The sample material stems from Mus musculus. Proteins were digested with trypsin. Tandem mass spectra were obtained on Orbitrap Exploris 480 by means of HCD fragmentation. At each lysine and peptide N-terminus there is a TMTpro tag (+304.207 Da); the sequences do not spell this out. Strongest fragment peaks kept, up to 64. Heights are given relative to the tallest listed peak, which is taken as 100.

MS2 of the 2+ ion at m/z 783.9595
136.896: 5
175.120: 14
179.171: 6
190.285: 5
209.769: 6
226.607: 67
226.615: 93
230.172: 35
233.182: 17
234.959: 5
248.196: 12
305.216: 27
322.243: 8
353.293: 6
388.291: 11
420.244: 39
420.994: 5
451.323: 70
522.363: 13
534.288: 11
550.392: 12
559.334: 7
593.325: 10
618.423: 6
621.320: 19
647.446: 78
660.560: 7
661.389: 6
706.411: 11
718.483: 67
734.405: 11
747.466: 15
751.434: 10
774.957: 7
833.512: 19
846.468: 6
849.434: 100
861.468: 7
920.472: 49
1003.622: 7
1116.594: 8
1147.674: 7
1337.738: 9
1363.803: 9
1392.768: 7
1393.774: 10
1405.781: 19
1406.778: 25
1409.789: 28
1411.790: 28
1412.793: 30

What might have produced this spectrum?
DNSLDAPVK (high)

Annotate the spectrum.
ion	m/z
intact tag	305.216
b1	420.244
y1	451.323
b2	534.288
y2	550.392
a3	593.325
b3	621.320
y3	647.446
a4	706.411
y4	718.483
b4	734.405
precursor-H2O++	774.957
y5	833.512
b5	849.434
b6	920.472
b8	1116.594
y8	1147.674

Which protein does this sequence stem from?
MAP kinase-activated protein kinase 5 (Mapkapk5, O54992), residues 158 to 166; number of other genes with the same peptide: 1.

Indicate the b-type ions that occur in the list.
b1, b2, b3, b4, b5, b6 and b8.